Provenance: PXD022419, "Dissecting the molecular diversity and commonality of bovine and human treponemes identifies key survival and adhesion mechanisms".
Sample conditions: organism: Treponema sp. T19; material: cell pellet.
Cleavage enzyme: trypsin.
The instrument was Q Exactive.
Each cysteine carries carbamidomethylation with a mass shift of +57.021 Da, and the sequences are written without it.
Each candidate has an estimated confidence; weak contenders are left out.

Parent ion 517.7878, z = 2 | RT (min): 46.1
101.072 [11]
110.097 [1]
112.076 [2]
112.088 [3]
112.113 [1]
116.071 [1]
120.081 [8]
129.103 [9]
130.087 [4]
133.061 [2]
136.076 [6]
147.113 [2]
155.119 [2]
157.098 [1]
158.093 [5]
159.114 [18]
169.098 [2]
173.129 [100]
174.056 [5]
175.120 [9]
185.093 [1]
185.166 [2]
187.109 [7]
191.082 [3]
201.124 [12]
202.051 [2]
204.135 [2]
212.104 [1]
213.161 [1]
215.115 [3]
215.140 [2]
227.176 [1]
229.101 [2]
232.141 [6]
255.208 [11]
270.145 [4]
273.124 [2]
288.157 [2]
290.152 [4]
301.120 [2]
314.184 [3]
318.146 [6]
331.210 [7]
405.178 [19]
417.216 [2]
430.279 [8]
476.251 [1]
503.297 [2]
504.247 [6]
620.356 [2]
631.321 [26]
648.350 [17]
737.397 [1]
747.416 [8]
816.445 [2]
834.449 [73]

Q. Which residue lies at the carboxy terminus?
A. Residue: arginine (R).

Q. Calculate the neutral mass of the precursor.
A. In daltons, 1033.561, from (m/z − 1.00728) × 2.

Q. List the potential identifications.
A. {"TVSVW[Dioxidation]VVGR": "90%"}

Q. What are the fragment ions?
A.
112.088: imm R-NH3
129.103: VG-CO internal
157.098: VG internal
158.093: y1-NH3
159.114: VS-CO internal
169.098: VS-H2O internal
173.129: a2
175.120: y1
187.109: VS internal
201.124: b2
215.115: y2-NH3
232.141: y2
270.145: b3-H2O
288.157: b3
290.152: VW[Dioxidation]-CO internal
314.184: y3-NH3
318.146: VW[Dioxidation] internal
331.210: y3
405.178: SVW[Dioxidation] internal
417.216: VW[Dioxidation]V internal
430.279: y4
504.247: VSVW[Dioxidation] internal
631.321: y5-NH3
648.350: y5
747.416: y6
816.445: y7-H2O
834.449: y7

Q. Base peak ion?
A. What appears at m/z 173.129 is a2, namely the first 2 residues (TV), charge 1+, minus CO.

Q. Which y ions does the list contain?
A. y1, y2, y3, y4, y5, y6 and y7.

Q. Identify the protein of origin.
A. Flagellar filament outer layer protein FlaA (FUT82_03555, A0A0B7GZY4, Treponema phagedenis), residues 136 to 144 (shared; other genes: 1).

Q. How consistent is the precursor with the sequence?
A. Using the theoretical m/z of 517.7851, one obtains an error of +5.2 ppm.